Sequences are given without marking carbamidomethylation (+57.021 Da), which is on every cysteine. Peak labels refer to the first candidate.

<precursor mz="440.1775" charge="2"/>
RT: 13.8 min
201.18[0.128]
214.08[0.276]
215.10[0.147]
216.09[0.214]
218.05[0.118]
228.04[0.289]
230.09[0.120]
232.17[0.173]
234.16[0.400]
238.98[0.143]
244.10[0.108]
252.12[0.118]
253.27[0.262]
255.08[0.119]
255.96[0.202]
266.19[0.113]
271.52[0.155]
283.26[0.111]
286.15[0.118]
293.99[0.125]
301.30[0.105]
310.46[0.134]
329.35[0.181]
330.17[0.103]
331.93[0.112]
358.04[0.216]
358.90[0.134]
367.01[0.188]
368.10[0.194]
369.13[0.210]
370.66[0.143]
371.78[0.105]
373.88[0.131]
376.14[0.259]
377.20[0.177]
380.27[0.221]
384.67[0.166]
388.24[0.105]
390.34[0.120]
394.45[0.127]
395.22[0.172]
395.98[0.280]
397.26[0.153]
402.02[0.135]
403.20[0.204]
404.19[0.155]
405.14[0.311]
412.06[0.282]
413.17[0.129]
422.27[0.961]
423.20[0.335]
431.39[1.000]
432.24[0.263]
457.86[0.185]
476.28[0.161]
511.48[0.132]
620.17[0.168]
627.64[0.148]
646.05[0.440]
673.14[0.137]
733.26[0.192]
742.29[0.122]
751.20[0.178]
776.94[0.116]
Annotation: 234.16 = y2; 742.29 = y6; 368.10 = b3; 733.26 = b6; 431.39 = prec-H2O^2
Peptide call: HDDYDSK [99%]
Mods: none
Elemental formula: C36H50N10O16
Monoisotopic mass: 878.3406 Da
Precursor error: -0.2 ppm
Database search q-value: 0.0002
Taxon: Bacillus subtilis
Residues whose order the peaks leave open: Y4-D5

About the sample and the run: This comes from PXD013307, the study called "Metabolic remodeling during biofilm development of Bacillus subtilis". Taxon: Bacillus subtilis subsp. subtilis NCIB 3610 = ATCC 6051 = DSM 10. The sample: strain: NCIB 3610; material: pellicle biofilm cells; time: 28 h. The peptides result from digestion with trypsin. For these spectra the fragmentation method was HCD. Low-resolution MS/MS; allow 0.5 m/z on fragment masses.